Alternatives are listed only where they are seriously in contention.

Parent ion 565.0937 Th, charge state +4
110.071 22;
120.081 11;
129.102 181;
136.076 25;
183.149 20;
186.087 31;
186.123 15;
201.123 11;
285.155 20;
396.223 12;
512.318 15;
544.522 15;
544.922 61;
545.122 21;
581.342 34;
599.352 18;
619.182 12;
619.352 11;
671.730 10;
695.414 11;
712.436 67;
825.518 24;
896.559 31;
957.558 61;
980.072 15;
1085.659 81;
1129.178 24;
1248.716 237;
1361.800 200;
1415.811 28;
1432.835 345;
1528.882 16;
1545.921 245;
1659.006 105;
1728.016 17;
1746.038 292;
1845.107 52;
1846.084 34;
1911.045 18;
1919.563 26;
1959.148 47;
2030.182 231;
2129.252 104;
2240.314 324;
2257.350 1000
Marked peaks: 2257.35 [prec] | 1432.84 [y12] | 1746.04 [y15] | 1545.92 [y13] | 1248.72 [y10] | 2030.18 [y18] | 1361.80 [y11] | 1659.01 [y14] | 2129.25 [y19] | 1085.66 [y9] | 712.44 [b7] | 957.56 [y8] | 1845.11 [y16] | 1959.15 [y17] | 581.34 [b6-H2O] | 186.09 [AN internal] | 896.56 [b9] | 1415.81 [y12-NH3] | 136.08 [immonium Y] | 825.52 [b8] | 1129.18 [prec(2+)] | 285.16 [VAN internal] | 599.35 [b6] | 1728.02 [y15-H2O] | 1528.88 [y13-NH3] | 512.32 [b5] | 980.07 [y17(2+)] | 186.12 [KG internal] | 396.22 [b4-NH3] | 695.41 [b7-NH3] | 201.12 [SL internal]
Interpretation: KVANVSLLALYKGKKERPRS (very high)
Modifications: none
Chemical formula: C101H177N31O27
Explained intensity: 82%
Bond coverage: 12 of 19
Precursor neutral mass: 2256.346 Da
Residues the ladder does not order: G13-S20

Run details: Species sampled: Homo sapiens. Sample details: material: jejunum biopsy tissue; extract: peptides, guanidine HCl homogenate, acetonitrile precipitation, HLB solid phase extraction, reduced and alkylated. Protease digestion: not performed. Instrument of acquisition: Q Exactive.